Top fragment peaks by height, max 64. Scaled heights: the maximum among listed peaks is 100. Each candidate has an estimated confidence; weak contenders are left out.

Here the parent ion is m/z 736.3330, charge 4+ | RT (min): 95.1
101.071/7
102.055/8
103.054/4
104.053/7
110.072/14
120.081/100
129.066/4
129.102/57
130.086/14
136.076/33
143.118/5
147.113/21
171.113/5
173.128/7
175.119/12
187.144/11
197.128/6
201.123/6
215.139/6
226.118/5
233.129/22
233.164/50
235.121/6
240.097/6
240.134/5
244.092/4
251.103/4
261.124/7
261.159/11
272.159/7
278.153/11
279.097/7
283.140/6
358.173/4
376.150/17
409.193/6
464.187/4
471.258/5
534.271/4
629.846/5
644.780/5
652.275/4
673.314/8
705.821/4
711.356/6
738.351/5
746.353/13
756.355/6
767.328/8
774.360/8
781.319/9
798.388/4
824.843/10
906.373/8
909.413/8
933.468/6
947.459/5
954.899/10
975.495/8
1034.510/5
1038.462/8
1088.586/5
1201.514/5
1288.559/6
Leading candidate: FLGDKGLSDTPYDSSASYEKENEMMK
Confidence: 99%
Other contenders: none
Intensity explained: 69% | Organism: Homo sapiens | Order taken from the database: F1-L2, G3-D9, S14-A16, N22-E23
Ion assignments:
* 102.055 = Imm-E
* 104.053 = Imm-M
* 120.081 = Imm-F
* 129.102 = y1-18
* 130.086 = y1-17
* 136.076 = Imm-Y
* 143.118 = int(LG-28)
* 147.113 = y1
* 171.113 = int(LG)
* 173.128 = int(LS-28)
* 201.123 = int(LS)
* 233.164 = a2
* 244.092 = int(EN)
* 251.103 = int(SY)
* 261.124 = y2-17
* 261.159 = b2
* 278.153 = y2
* 279.097 = int(YD)
* 358.173 = int(GDKG)
* 376.150 = int(PYD)
* 409.193 = y3
* 644.780 = y10^2+
* 652.275 = y5
* 767.328 = y13^2+
* 781.319 = y6
* 824.843 = y14^2+
* 906.373 = y15^2+
* 909.413 = y7
* 933.468 = b9
* 954.899 = y16^2+
* 1034.510 = b10
* 1038.462 = y8
* 1201.514 = y9
* 1288.559 = y10

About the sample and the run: Organism of origin: Homo sapiens. Conditions of this sample: material: peripheral blood mononuclear cells; treatment: untreated control; extract: nuclear proteins; method: Q Exactive LC-MS/MS. For digestion, trypsin was used. These are HCD spectra.